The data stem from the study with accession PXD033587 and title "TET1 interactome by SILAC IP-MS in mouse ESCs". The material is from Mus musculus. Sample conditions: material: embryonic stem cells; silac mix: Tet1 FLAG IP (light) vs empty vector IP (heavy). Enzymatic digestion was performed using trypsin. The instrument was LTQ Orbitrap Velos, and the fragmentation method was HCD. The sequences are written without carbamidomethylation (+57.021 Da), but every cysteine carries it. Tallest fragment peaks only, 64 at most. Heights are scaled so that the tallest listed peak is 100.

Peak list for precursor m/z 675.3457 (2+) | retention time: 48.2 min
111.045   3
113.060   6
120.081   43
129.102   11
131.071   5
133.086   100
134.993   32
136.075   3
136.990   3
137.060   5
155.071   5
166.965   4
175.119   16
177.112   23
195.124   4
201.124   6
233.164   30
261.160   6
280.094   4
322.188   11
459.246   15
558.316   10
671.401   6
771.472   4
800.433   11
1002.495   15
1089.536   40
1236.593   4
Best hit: IFSSDELVHFR - 0.99
Elemental formula: C62H92N16O18; Theoretical neutral mass: 1348.6776 Da; Precursor error: -0.5 ppm; Matched intensity: 49%; Bond coverage: 9 of 10; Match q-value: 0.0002; From protein: Midasin (Mdn1, A2ANY6); Residues: 209-219; Order taken from the database: S4-D5
Fragment matches: immonium F (120.081); y1 (175.119); a2 (233.164); b2 (261.160); y2 (322.188); y3 (459.246); y4 (558.316); y5 (671.401); y6 (800.433); y8 (1002.495); y9 (1089.536); y10 (1236.593)